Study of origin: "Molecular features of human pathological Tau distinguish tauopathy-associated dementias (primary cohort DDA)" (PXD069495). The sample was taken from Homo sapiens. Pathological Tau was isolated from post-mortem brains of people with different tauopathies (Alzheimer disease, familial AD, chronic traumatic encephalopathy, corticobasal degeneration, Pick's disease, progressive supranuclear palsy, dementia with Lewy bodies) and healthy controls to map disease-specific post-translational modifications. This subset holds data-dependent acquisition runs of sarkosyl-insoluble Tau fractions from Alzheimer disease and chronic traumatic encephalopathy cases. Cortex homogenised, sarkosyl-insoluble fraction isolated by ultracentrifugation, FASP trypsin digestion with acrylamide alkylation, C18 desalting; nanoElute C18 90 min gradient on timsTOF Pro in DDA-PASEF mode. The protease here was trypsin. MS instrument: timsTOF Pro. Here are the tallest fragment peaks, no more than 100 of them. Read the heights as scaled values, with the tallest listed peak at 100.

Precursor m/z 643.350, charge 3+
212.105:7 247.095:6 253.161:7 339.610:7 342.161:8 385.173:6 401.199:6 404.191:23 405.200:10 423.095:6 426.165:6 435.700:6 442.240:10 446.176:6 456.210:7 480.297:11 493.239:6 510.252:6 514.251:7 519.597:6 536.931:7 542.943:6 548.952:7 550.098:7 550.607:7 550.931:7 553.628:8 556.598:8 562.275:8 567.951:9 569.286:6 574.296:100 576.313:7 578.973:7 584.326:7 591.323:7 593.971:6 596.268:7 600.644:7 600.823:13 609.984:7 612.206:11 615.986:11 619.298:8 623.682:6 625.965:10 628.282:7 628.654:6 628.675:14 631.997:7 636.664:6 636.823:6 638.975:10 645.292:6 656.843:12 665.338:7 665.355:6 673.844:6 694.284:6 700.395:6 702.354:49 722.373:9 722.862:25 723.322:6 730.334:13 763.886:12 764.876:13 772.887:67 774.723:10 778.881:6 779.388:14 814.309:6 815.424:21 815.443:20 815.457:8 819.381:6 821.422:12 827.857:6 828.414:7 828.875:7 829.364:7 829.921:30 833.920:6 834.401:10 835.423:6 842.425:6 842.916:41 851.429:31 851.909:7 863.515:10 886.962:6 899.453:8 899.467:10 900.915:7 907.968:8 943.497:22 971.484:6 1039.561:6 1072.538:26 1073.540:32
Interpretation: IIR(cit)TNEKEQLQGLNDR
Confidence: 98%
Modifications: citrullination on R3 | Matched intensity: 41% | Protein: Alpha-internexin (INA, Q16352) | Position in protein: 89-104 | Order taken from the database: G12-L13, N14-R16
Peak annotations:
404.191 → y3
574.296 → y5
600.823 → y10(2+)
665.338 → y11(2+)
702.354 → y6
722.373 → y12(2+)
763.886 → y13-H2O(2+)
772.887 → y13(2+)
815.443 → y7
842.425 → y14-H2O(2+)
842.916 → y14-NH3(2+)
851.429 → y14(2+)
899.453 → y15-NH3(2+)
907.968 → y15(2+)
943.497 → y8
1072.538 → y9
1073.540 → y9 isotope